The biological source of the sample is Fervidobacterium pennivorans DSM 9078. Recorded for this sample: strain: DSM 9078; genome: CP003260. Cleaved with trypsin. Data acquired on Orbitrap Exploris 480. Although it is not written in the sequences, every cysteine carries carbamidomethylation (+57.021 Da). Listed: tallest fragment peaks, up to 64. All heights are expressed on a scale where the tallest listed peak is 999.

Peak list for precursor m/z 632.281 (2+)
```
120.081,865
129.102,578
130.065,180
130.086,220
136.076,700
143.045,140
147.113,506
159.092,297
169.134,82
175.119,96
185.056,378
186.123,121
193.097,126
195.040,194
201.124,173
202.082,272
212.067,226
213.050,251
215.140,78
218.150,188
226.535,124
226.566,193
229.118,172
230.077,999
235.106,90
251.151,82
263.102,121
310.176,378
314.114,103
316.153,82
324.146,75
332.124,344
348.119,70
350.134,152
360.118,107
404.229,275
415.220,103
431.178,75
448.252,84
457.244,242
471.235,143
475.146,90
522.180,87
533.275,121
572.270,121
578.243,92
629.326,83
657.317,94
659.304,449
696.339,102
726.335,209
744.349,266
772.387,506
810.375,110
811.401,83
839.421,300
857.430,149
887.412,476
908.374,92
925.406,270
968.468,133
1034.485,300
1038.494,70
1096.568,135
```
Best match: DNFDLSDFYK
Reliability: high
PTMs: none; Elemental formula: C58H78N12O20; Calculated mass: 1262.5455 Da; Share of listed intensity explained: 60%; Protein: Carbohydrate ABC transporter substrate-binding protein, CUT1 family (Ferpe_1601, H9UDR7); Protein positions: 109-118; Organism: Fervidobacterium pennivorans; Neutral mass: 1262.547 Da; Stretches of unproven order: D1-N2
Identified fragments:
230.077 b2
120.081 immonium F
136.076 immonium Y
129.102 y1-H2O
772.387 y6
147.113 y1
887.412 y7
659.304 y5
310.176 y2
332.124 internal SDF-H2O
1034.485 y8
202.082 a2
213.050 b2-NH3
457.244 y3
212.067 b2-H2O
130.086 y1-NH3
201.124 internal LS
229.118 internal DL
350.134 internal SDF
263.102 internal FD
572.270 y4
360.118 b3-NH3
475.146 b4-NH3
235.106 internal FD-CO
431.178 internal DLSD
Probable second peptide in the scan: GYLHWSIIDNYEWAK [z=3] - y2 218.150, y3 404.229, b4 471.235, y4 533.275, b5 657.317, y5 696.339, b6 744.349, y6 810.375, b7 857.430, y7 925.406, y8 1038.494